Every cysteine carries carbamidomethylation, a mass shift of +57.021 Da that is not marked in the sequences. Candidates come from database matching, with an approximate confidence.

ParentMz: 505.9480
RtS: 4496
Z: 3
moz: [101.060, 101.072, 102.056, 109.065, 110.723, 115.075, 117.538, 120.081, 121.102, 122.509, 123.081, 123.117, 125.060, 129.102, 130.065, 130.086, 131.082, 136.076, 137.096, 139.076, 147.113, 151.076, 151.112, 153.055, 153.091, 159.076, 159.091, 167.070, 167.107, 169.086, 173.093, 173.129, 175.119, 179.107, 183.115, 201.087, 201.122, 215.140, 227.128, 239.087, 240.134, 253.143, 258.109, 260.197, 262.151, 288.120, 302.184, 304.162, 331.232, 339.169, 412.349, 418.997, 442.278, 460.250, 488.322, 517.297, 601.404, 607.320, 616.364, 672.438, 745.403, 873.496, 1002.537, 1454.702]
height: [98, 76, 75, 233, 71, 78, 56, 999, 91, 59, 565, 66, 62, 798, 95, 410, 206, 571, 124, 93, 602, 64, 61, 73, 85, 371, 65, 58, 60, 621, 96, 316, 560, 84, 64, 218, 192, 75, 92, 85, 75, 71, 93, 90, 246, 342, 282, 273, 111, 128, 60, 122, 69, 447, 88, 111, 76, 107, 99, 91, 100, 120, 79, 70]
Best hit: LSAELEKEVADALK
Conf.: 99%
Close rivals: n/a
Calculated monoisotopic mass: 1514.8192 Da; Mass error: +2.0 ppm; Matched intensity: 26%; Backbone bonds with an ion: 9 of 13; Organism: Phaeodactylum tricornutum; Measured neutral mass: 1514.822 Da; Order not fixed by the main ion series: L1-S2, A3-L5, A10-D11
Interpreted peaks:
147.113,y1
260.197,y2
331.232,y3
517.297,y5
616.364,y6
745.403,y7
873.496,y8
1002.537,y9
201.122,b2
129.102,y1-H2O
130.086,y1-NH3
183.115,b2-H2O
173.129,a2
102.056,E immonium

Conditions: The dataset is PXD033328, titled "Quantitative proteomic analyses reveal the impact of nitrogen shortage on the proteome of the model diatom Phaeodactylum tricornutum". Organism of origin: Phaeodactylum tricornutum. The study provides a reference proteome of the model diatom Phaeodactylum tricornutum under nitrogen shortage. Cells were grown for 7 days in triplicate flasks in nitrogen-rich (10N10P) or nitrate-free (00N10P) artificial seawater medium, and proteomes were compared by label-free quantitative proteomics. Conditions of this sample: strain: Pt1 CCMP2561; material: cells; time: 7 days. Digestion was done with trypsin. The mass spectrometer used was Q Exactive HF, with HCD as the fragmentation method.